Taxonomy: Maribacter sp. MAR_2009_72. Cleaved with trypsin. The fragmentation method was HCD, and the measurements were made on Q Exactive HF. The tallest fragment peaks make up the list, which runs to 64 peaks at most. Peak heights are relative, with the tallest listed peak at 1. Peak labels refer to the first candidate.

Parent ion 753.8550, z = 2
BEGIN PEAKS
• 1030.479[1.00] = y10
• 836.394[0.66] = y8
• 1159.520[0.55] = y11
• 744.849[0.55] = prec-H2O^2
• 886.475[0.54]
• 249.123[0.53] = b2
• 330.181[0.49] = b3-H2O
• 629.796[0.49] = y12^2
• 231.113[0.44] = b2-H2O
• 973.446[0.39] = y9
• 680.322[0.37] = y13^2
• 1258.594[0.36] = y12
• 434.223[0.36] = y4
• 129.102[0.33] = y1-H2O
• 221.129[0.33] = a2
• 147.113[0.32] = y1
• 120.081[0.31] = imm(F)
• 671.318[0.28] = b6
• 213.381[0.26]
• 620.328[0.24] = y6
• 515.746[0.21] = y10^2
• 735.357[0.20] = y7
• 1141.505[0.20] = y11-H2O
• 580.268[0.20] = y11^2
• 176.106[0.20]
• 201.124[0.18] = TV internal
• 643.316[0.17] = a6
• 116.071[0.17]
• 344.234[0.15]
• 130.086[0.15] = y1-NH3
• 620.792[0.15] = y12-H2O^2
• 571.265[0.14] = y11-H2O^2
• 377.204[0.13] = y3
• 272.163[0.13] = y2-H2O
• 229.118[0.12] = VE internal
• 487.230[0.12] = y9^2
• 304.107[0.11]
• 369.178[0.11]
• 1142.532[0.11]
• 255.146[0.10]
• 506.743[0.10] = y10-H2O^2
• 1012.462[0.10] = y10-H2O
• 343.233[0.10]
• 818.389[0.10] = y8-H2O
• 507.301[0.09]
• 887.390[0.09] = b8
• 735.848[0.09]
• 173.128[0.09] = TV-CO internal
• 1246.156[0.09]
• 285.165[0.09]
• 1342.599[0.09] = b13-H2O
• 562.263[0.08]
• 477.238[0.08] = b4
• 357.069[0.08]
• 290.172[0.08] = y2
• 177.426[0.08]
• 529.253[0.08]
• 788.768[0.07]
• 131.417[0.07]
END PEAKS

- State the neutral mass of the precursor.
  With 1.00728 as the proton mass, (m/z − 1.00728) × 2 = 1505.695 Da.

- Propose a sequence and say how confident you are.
  * FTVEGHTDSVGSE(+14.02)K: 0.90